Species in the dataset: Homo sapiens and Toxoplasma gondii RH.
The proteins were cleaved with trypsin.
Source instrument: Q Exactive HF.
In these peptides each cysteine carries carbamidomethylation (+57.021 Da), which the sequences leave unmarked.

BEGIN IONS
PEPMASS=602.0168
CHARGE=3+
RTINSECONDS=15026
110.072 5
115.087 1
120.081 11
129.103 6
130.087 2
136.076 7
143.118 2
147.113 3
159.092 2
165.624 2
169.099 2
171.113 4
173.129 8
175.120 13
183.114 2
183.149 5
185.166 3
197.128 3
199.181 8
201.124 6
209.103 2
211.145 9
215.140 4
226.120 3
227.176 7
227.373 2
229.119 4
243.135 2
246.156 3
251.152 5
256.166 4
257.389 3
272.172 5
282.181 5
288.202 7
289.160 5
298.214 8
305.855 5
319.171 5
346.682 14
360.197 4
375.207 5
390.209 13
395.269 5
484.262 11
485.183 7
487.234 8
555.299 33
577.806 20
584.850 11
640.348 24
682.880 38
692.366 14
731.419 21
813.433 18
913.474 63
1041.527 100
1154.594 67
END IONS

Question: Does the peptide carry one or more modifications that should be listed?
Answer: No, none to report.

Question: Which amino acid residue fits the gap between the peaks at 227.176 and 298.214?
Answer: With a residue mass of 71.037, alanine (A) matches the gap of 71.038.

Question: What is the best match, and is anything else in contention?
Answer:
* LLAAAPIIQCLHAISGR (98%)

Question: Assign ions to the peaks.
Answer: y1 175.12 | y3 319.17 | y6 640.35 | y8 913.47 | y9 1041.53 | y10 1154.59 | y10 2+ 577.81 | y12 2+ 682.88 | b2 227.18 | b3 298.21 | a2 199.18 | internal AP 169.10 | internal IS-CO 173.13 | internal IS-H2O 183.11 | internal PI-CO 183.15 | internal IS 201.12 | internal HA 209.10 | internal PI 211.15 | internal LH 251.15 | internal LAA 256.17 | internal API 282.18 | internal APII 395.27 | imm. H 110.07